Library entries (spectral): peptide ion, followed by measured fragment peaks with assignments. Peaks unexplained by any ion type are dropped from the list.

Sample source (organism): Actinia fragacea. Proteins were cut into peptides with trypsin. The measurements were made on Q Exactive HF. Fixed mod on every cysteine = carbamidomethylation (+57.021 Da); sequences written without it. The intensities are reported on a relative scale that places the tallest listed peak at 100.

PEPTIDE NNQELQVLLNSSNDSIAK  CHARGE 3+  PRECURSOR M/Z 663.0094
101.071 / 20 <Imm-Q>
129.102 / 23 <y1-H2O>
147.112 / 24 <y1>
201.122 / 18 <y2-NH3>
218.149 / 19 <y2>
228.133 / 19 <int(QV)>
341.217 / 13 <int(LQV)>
357.150 / 12 <b3>
371.191 / 12 <int(QEL)>
418.263 / 16 <y4>
486.192 / 26 <b4>
599.275 / 25 <b5>
647.335 / 18 <y6>
710.309 / 15 <b6-NH3>
727.334 / 46 <b6>
734.365 / 31 <y7>
809.374 / 32 <b7-NH3>
821.397 / 49 <y8>
826.402 / 50 <b7>
918.415 / 27 <y9-NH3>
935.439 / 100 <y9>
939.484 / 11 <b8>
1031.498 / 21 <y10-NH3>
1048.523 / 52 <y10>
1161.607 / 12 <y11>
Confidence: 99%

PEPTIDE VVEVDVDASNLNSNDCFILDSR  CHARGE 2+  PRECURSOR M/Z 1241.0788
171.149 / 31 <a2>
175.119 / 19 <y1>
199.144 / 47 <b2>
211.107 / 7 <int(VE-H2O)>
229.118 / 17 <int(VE)>
262.150 / 100 <y2>
314.170 / 8 <int(VDV)>
326.134 / 18 <int(EVD-H2O)>
328.185 / 77 <b3>
344.144 / 20 <int(EVD)>
377.177 / 32 <y3>
427.251 / 10 <b4>
443.212 / 25 <int(VEVD)>
490.260 / 53 <y4>
524.267 / 15 <b5-H2O>
542.281 / 44 <b5>
603.344 / 20 <y5>
641.346 / 15 <b6>
750.411 / 12 <y6>
756.376 / 8 <b7>
910.440 / 22 <y7>
1025.469 / 11 <y8>
1139.508 / 14 <y9>
1226.539 / 34 <y10>
1323.556 / 14 <y11-NH3>
1340.594 / 47 <y11>
1453.665 / 24 <y12>
1550.676 / 8 <y13-NH3>
1567.703 / 23 <y13>
1654.739 / 36 <y14>
1725.758 / 15 <y15>
1840.805 / 33 <y16>
Confidence: 99%

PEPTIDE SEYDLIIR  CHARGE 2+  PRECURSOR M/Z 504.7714
136.075 / 49 <Imm-Y>
175.118 / 19 <y1>
189.086 / 75 <a2>
217.081 / 43 <b2>
271.175 / 7 <y2-NH3>
279.097 / 8 <int(YD)>
288.202 / 14 <y2>
392.179 / 8 <int(YDL)>
401.285 / 18 <y3>
514.369 / 48 <y4>
629.395 / 49 <y5>
792.458 / 100 <y6>
Confidence: 99%

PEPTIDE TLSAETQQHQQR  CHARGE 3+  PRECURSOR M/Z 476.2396
101.071 / 14 <Imm-Q>
102.055 / 10 <Imm-E>
110.071 / 47 <Imm-H>
131.081 / 10 <int(SA-CO)>
159.076 / 11 <int(SA)>
175.118 / 10 <y1>
187.143 / 100 <a2>
215.138 / 13 <b2>
303.176 / 9 <y2>
431.234 / 13 <y3>
463.232 / 13 <y7++>
518.749 / 7 <y8-H2O++>
527.752 / 8 <y8++>
568.293 / 18 <y4>
598.277 / 7 <y10-NH3++>
606.787 / 32 <y10++>
696.352 / 12 <y5>
824.409 / 7 <y6>
925.455 / 9 <y7>
Confidence: 99%

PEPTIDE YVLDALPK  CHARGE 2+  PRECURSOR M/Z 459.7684
101.107 / 1 <Imm-K>
129.102 / 7 <y1-H2O>
130.086 / 2 <y1-NH3>
136.075 / 100 <Imm-Y>
147.112 / 6 <y1>
185.164 / 2 <int(VL-CO)>
213.159 / 1 <int(VL)>
226.154 / 9 <y2-H2O>
229.117 / 6 <int(LD)>
235.143 / 72 <a2>
244.165 / 72 <y2>
263.138 / 14 <b2>
300.154 / 23 <int(LDA)>
328.186 / 2 <int(VLD)>
357.248 / 4 <y3>
399.222 / 6 <int(VLDA)>
413.237 / 2 <int(LDAL)>
428.285 / 10 <y4>
543.311 / 11 <y5>
656.395 / 37 <y6>
755.463 / 7 <y7>
Confidence: 99%

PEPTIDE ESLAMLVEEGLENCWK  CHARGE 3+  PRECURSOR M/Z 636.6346
102.055 / 93 <a1>
147.112 / 27 <y1>
159.091 / 27 <Imm-W>
201.123 / 23 <int(SL)>
203.084 / 16 <int(AM)>
217.136 / 15 <int(ML-CO)>
229.118 / 41 <int(VE)>
241.081 / 25 <int(EE-H2O)>
245.131 / 17 <int(ML)>
259.091 / 19 <int(EE)>
312.154 / 42 <b3-H2O>
316.167 / 23 <y2-NH3>
330.164 / 15 <b3>
333.191 / 42 <y2>
358.159 / 23 <int(VEE)>
383.191 / 88 <b4-H2O>
401.202 / 22 <b4>
493.221 / 43 <y3>
514.231 / 51 <b5-H2O>
532.241 / 27 <b5>
607.263 / 75 <y4>
627.314 / 34 <b6-H2O>
645.323 / 25 <b6>
718.295 / 26 <y5-H2O>
719.283 / 14 <y5-NH3>
736.305 / 100 <y5>
849.389 / 24 <y6>
906.410 / 93 <y7>
1017.449 / 15 <y8-H2O>
1035.452 / 45 <y8>
1146.485 / 16 <y9-H2O>
1164.494 / 35 <y9>
Confidence: 99%